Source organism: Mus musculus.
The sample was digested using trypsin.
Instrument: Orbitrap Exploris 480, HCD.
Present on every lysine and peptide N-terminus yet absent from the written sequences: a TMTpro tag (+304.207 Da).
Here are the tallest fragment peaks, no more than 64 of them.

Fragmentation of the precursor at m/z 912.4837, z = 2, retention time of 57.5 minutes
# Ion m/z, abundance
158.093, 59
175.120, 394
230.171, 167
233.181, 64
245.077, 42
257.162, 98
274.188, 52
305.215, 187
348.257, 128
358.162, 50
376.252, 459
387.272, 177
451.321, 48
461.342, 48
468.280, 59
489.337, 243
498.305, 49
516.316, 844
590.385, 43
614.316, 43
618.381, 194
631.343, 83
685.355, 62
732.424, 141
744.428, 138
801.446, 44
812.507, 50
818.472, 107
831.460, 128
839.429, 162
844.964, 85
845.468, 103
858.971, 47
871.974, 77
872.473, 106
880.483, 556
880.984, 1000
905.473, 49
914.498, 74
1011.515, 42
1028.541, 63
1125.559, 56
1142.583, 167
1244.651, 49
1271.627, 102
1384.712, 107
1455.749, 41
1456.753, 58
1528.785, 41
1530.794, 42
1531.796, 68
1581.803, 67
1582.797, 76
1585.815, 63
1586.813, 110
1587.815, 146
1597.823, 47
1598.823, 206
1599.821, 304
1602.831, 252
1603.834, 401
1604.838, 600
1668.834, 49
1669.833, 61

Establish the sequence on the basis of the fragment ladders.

Neutral precursor mass: 1822.953 Da, from m/z 912.4837 at charge 2+.

y ions, from the C-terminus, starting at water plus a proton (19.018):
y1 175.120: +156.102 = R
y2 274.188: +99.068 = V
y3 387.272: +113.084 = L/I
y4 516.316: +129.044 = E
y5 631.343: +115.027 = D
y6 744.428: +113.085 = L/I
y7 831.460: +87.032 = S
Intact peptide (MH+) less the final y ion: 992.50 = an unread stretch

b series, N-terminal end first, starting from the mass of a proton (1.007):
b1 376.252: +375.245 = A with the terminal +304.21
b2 489.337: +113.085 = L/I
b3 618.381: +129.044 = E
b4 732.424: +114.043 = N

From b 732.424, y 831.460 and the neutral mass: 261.08 = a gap that may be M(+15.99) + N (this step gives no order)

From these steps alone: ALEN{261.08}SLDELVR. Any L could be I.

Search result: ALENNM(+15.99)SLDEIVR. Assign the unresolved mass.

- NM(+15.99): calculated 261.078, observed 261.08
Total: 1822.942 Da calculated, 1822.953 Da from the precursor.

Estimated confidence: 99%
Ions assigned: y1-NH3 = 158.09; y1 = 175.12; y2-NH3 = 257.16; y2 = 274.19; tag ion = 305.22; a1 = 348.26; int. LDE = 358.16; b1 = 376.25; y3 = 387.27; a2 = 461.34; b2 = 489.34; y4-H2O = 498.31; y4 = 516.32; a3 = 590.39; y5-NH3 = 614.32; b3 = 618.38; y5 = 631.34; b4 = 732.42; y6 = 744.43; y7 = 831.46; precursor-CH4SO(2+) = 880.48; precursor-CH4SO(2+)+i = 880.98; y8-CH4SO = 914.50; y9-CH4SO = 1028.54; y10-CH4SO = 1142.58; b9-CH4SO = 1244.65; y11-CH4SO = 1271.63; y12-CH4SO = 1384.71